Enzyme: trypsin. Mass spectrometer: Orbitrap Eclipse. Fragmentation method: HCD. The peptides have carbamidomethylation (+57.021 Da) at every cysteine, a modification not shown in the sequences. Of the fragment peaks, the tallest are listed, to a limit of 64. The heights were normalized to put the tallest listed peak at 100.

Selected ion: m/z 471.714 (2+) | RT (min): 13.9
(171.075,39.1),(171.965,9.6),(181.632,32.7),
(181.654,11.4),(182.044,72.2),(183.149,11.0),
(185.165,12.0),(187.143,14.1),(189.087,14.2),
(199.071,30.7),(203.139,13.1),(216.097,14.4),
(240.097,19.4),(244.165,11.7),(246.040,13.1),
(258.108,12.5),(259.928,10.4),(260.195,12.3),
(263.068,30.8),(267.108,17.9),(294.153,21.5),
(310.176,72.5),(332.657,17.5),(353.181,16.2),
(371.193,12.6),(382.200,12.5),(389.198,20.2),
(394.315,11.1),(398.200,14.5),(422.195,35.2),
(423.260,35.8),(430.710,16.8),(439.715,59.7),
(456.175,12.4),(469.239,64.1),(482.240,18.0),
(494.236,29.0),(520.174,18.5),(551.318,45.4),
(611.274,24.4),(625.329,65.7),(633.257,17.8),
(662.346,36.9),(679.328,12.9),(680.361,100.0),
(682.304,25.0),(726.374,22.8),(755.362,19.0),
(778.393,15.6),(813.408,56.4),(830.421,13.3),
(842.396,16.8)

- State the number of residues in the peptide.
  The peptide is 7 residues long.

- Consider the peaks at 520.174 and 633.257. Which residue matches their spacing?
  The two peaks differ by 113.083; this matches leucine or isoleucine (L/I), residue mass 113.084.

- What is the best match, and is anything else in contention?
  #1 DM(ox)EQLYK: 98%

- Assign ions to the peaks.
  199.071 = b(2)-CH4SO+, 263.068 = b(2)+, 310.176 = y(2)+, 353.181 = internal EQL-H2O, 371.193 = internal EQL, 423.260 = y(3)+, 439.715 = p-CH4SO++, 456.175 = b(4)-CH4SO+, 520.174 = b(4)+, 551.318 = y(4)+, 633.257 = b(5)+, 662.346 = y(5)-H2O+, 680.361 = y(5)+

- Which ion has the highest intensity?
  m/z 680.361 corresponds to y(5)+, i.e. the last 5 residues (EQLYK), charge 1+.